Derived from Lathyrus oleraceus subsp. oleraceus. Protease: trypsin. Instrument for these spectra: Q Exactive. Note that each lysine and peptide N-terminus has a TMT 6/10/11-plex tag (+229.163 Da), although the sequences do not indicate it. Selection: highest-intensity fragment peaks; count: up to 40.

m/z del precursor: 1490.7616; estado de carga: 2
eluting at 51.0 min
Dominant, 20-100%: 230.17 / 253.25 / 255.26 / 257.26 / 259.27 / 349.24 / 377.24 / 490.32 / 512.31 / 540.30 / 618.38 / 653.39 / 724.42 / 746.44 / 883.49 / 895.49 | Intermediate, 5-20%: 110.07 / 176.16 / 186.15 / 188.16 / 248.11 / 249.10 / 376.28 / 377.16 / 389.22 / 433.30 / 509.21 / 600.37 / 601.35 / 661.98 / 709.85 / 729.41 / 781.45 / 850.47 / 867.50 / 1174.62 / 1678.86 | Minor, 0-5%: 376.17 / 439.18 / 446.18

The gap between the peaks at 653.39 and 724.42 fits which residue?
The gap is 71.03, which matches alanine (A), residue mass 71.04.

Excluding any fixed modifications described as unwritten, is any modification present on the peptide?
No, nothing to report.

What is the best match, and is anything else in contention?
FYLAGNHEQEFLQYQHQQGGK
Estimated confidence: very strong
Runners-up: n/a

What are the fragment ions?
H immonium at 110.07, tag ion at 230.17, a1+ at 349.24, y1+ at 376.28, b1+ at 377.24, int FLQ at 389.22, y2+ at 433.30, y3+ at 490.32, int NHEQ at 509.21, a2+ at 512.31, b2+ at 540.30, y4-H2O+ at 600.37, y4-NH3+ at 601.35, y4+ at 618.38, b3+ at 653.39, b10++ at 709.85, b4+ at 724.42, y5-NH3+ at 729.41, y5+ at 746.44, b5+ at 781.45, a6+ at 867.50, y6+ at 883.49, b6+ at 895.49, y8+ at 1174.62

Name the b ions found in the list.
b1, b2, b3, b4, b5, b6 and b10.

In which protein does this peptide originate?
Legumin A (LEGA, P02857, Pisum sativum), residues 181 to 201; it is shared, with other genes numbering 2.

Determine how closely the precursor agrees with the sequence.
The calculated m/z comes out at 1490.7589, for an error of +1.8 ppm.